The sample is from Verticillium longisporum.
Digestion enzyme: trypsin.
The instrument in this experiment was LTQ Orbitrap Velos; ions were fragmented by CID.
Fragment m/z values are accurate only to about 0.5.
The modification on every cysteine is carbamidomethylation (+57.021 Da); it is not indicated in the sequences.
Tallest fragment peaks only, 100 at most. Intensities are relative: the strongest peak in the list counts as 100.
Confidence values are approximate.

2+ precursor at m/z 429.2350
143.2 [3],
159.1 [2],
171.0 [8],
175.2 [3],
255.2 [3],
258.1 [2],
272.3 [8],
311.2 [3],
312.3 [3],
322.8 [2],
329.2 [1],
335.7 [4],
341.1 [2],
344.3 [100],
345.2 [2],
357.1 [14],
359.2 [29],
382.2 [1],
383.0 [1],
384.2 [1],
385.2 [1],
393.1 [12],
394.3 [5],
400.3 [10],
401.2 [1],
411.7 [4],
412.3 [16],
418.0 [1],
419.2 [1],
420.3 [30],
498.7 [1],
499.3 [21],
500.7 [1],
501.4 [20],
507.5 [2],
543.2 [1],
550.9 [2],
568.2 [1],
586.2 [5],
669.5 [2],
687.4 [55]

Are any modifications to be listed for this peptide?
No, nothing to report.

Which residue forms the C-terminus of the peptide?
Arginine (R).

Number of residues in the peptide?
Number of residues: 8.

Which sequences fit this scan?
AVWAASPR (confident)

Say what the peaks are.
  175.2 y1 +R
  272.3 y2 +P
  359.2 y3 +S
  501.4 y5 +AA
  687.4 y6 +W
  344.3 y6²⁺
  171.0 b2 +AV
  357.1 b3 +W
  499.3 b5 +AA
  586.2 b6 +S
  255.2 y2-NH3
  412.3 y4-H2O
  143.2 a2
  400.3 a4
  420.3 parent-H2O²⁺
  159.1 imm(W)

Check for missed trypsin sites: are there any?
No, none.

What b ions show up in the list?
b2, b3, b5 and b6.